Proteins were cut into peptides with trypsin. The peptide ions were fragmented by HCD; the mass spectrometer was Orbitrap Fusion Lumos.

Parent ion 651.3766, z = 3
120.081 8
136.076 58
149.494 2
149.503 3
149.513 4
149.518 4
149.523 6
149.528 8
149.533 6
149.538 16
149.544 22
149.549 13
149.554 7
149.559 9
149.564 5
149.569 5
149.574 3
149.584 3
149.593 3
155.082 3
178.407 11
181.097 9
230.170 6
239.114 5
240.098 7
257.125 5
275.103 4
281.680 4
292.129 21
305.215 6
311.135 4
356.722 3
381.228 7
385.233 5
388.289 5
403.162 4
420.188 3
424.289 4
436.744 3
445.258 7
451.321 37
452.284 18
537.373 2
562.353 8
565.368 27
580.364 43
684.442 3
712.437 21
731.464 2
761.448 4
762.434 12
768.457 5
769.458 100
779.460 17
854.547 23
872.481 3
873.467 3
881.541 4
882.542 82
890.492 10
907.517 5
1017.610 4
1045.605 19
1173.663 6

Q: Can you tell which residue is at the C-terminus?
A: Lysine [K].

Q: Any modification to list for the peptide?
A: Yes. To be listed: a TMTpro tag on the N-terminus and a TMTpro tag on K11.

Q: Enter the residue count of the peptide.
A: 11 residues.

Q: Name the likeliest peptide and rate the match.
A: (tmtpro)-FLFGIYQQAEK(tmtpro)
Conf.: 99%
Alternative assignments: none found

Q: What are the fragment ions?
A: 120.081 (imm F) | 136.076 (imm Y) | 257.125 (int QQ) | 281.680 (y2-H2O++) | 292.129 (int YQ) | 305.215 (tag ion) | 381.228 (y4-H2O++) | 420.188 (int YQQ) | 424.289 (a1) | 445.258 (y5-H2O++) | 451.321 (y1) | 452.284 (b1) | 537.373 (a2) | 562.353 (y2-H2O) | 565.368 (b2) | 580.364 (y2) | 684.442 (a3) | 712.437 (b3) | 761.448 (y4-H2O) | 762.434 (y4-NH3) | 769.458 (b4) | 779.460 (y4) | 854.547 (a5) | 882.542 (b5) | 890.492 (y5-NH3) | 907.517 (y5) | 1017.610 (a6) | 1045.605 (b6) | 1173.663 (b7)